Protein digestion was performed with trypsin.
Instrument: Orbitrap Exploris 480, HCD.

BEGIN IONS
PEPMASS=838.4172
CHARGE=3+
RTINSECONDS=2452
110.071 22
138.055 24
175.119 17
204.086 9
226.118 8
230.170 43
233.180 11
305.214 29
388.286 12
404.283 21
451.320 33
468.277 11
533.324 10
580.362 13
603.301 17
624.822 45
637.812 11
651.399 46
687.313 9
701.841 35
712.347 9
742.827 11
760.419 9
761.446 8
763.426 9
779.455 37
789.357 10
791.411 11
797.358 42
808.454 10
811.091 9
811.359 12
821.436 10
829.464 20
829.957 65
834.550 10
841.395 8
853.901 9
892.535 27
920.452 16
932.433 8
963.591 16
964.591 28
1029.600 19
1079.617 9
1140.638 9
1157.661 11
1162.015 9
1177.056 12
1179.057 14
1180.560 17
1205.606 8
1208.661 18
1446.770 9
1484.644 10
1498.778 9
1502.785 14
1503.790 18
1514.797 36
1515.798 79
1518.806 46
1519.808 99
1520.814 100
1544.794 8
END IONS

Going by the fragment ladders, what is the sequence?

The precursor appears at m/z 838.4172 with charge 3+; its neutral mass is 2512.230 Da.

The y ions, taken from the C-terminus, build up from water plus a proton (19.018):
y1 451.320: +432.302 = K(+304.21)
y2 580.362: +129.042 = E
y3 651.399: +71.037 = A
y4 779.455: +128.056 = Q
y5 892.535: +113.080 = L/I
y6 1029.600: +137.065 = H
y7 1157.661: +128.061 = Q
Final y -> MH+: 1355.58 = unidentified residues

The b ladder begins at 1.007 (a proton) and is read from the N-terminus:
b1 404.283: +403.276 = V with the terminal +304.21
b2 533.324: +129.041 = E
b4 791.411: +258.087 = perhaps E + E
b5 920.452: +129.041 = E
b7 1205.606: +285.154 = a gap (could be E + R, or V + W, in either order)
b? 1484.644: +279.038 = unidentified residues

Joining the ladders at b 1205.606 and y 1157.661: 150.98 = C(+47.98)

Combined: [TMTpro]-VE[gap 258.087]E[gap 285.154]C[Trioxidation]QHLQAEK[TMTpro]. These steps give only the mass of each gap. Mass does not tell L from I, so L stands for either.

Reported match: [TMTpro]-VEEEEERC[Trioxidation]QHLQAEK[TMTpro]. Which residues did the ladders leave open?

- EE: calculated 258.085, observed 258.087
- ER: calculated 285.144, observed 285.154
Whole peptide: calculated 2512.236 Da, measured 2512.230.

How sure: 0.90
Fragment assignments: 451.32 -> y(1), 580.36 -> y(2), 651.40 -> y(3), 779.46 -> y(4), 892.54 -> y(5), 1029.60 -> y(6), 1157.66 -> y(7), 404.28 -> b(1), 533.32 -> b(2), 791.41 -> b(4), 920.45 -> b(5), 1205.61 -> b(7), 603.30 -> b(7)^2, 1484.64 -> b(9), 742.83 -> b(9)^2, 811.36 -> b(10)^2, 761.45 -> y(4)-H2O, 1140.64 -> y(7)-NH3, 110.07 -> imm(H), 305.21 -> intact tag